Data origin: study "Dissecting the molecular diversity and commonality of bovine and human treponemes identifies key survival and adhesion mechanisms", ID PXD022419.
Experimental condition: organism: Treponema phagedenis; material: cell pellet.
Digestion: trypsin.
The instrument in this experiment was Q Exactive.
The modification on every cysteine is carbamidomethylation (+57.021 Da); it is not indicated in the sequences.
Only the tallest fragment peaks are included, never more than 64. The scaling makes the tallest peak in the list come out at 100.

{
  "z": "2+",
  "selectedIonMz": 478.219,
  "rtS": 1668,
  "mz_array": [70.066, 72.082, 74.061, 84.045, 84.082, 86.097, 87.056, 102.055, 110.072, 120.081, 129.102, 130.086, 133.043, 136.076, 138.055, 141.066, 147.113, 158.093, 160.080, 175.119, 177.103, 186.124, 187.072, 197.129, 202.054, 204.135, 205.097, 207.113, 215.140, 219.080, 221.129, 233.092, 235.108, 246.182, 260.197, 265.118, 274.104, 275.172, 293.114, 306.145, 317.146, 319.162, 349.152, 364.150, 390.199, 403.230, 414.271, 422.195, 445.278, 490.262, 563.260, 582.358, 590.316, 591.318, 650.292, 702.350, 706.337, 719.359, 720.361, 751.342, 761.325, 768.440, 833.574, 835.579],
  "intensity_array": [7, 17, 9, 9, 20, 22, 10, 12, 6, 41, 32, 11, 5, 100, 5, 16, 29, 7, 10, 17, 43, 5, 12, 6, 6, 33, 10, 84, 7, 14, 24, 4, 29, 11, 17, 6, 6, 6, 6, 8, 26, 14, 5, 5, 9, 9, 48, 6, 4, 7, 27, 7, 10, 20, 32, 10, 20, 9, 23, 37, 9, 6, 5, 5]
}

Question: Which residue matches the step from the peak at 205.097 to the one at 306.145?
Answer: The residue mass of threonine (T) is 101.048, which matches the gap of 101.048.

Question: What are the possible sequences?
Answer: GFTSCVER
Match probability: 0.99

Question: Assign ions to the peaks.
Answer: 175.119 is y1, 403.230 is y3, 563.260 is y4, 650.292 is y5, 751.342 is y6, 205.097 is b2, 306.145 is b3, 158.093 is y1-NH3, 177.103 is a2, 72.082 is Imm-V, 74.061 is Imm-T, 84.045 is Imm-E-H2O, 102.055 is Imm-E, 120.081 is Imm-F, 133.043 is Imm-C(cam)
Apparently also in the isolation window: AYEISADGK [z=2] - 147.113 is y1, 204.135 is y2, 235.108 is b2, 319.162 is y3, 364.150 is b3, 390.199 is y4, 590.316 is y6, 719.359 is y7